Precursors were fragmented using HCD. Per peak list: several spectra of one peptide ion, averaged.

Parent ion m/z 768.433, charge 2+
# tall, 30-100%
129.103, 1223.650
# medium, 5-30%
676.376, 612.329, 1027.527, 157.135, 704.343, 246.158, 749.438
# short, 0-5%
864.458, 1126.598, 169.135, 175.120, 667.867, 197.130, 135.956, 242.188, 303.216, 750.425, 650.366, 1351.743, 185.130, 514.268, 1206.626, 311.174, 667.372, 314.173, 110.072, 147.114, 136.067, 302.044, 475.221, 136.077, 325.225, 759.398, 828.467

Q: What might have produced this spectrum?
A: AIKPVYDVFKEAR (confidence 99%)

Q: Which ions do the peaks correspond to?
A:
m/z 136.077: imm Y
m/z 157.135: a_2
m/z 169.135: int. PV-28
m/z 175.120: y_1
m/z 185.130: b_2
m/z 197.130: int. PV
m/z 242.188: int. IK
m/z 246.158: y_2
m/z 325.225: int. KPV
m/z 475.221: int. PVYD
m/z 514.268: y_8^2
m/z 612.329: y_10^2
m/z 650.366: y_5
m/z 667.372: y_11-18^2
m/z 667.867: y_11-17^2
m/z 676.376: y_11^2
m/z 749.438: y_6
m/z 864.458: y_7
m/z 1027.527: y_8
m/z 1126.598: y_9
m/z 1206.626: y_10-17
m/z 1223.650: y_10
m/z 1351.743: y_11